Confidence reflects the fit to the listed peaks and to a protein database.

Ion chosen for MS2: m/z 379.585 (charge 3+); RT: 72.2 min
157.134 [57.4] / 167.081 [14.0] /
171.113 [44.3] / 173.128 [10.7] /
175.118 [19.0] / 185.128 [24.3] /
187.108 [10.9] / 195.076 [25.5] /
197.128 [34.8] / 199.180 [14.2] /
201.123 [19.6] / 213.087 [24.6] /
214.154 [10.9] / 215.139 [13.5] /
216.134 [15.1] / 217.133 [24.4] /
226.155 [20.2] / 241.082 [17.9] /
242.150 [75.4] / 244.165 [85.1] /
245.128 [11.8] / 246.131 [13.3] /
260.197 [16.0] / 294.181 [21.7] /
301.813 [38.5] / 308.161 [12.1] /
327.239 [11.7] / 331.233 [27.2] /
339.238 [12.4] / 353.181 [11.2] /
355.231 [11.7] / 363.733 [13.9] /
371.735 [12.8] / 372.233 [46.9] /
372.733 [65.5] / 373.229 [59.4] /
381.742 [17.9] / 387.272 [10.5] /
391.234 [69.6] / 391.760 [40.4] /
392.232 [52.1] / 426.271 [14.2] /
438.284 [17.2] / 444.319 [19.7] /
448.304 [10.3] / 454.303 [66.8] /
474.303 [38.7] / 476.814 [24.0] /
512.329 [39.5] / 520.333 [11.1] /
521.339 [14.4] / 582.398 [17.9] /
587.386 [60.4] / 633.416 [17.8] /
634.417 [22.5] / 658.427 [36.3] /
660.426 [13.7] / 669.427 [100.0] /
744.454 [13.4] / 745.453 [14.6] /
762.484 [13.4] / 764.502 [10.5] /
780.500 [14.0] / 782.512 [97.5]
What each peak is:
| m/z | ion |
|---|---|
| 244.17 | y2 +PK |
| 454.30 | y4 +PL |
| 582.40 | y5 +K |
| 669.43 | y6 +S |
| 782.51 | y7 +L |
| 391.76 | y7^2 |
| 448.30 | y8^2 +I |
| 476.81 | y9^2 +G |
| 512.33 | y10^2 +A |
| 185.13 | b2 +IA |
| 242.15 | b3 +G |
| 355.23 | b4 +I |
| 780.50 | b8 |
| 226.16 | y2-H2O |
| 339.24 | y3-H2O |
| 764.50 | y7-H2O |
| 762.48 | b8-H2O |
| 381.74 | b8-H2O^2 |
| 438.28 | b9-H2O^2 |
| 157.13 | a2 |
| 214.15 | a3 |
| 327.24 | a4 |
| 171.11 | internal GI |
| 173.13 | internal LS-CO |
| 201.12 | internal LS |
| 216.13 | internal SK |
| 426.27 | internal LSKP |
Candidate: IAGILSKPLPK
Estimated probability: 0.99
Modifications: none; Molecular formula: C54H97N13O13; Calculated monoisotopic mass: 1135.7329 Da; Share of listed intensity explained: 48%; Bonds covered: 9 of 10; From protein: Glycolate oxidase iron-sulfur subunit (glpC, O67558)

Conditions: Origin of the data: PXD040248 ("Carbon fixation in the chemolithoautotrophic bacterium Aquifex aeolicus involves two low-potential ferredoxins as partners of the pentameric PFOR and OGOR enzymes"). Sample source (organism): Aquifex aeolicus. The sample: strain: VF5; material: cells; medium: SME mineral medium with thiosulfate under H2/CO2; time: late exponential phase; extract: total protein extract (5% SDS), S-Trap digestion. Proteins were subjected to digestion with trypsin. MS instrument: Q Exactive | fragmentation: HCD.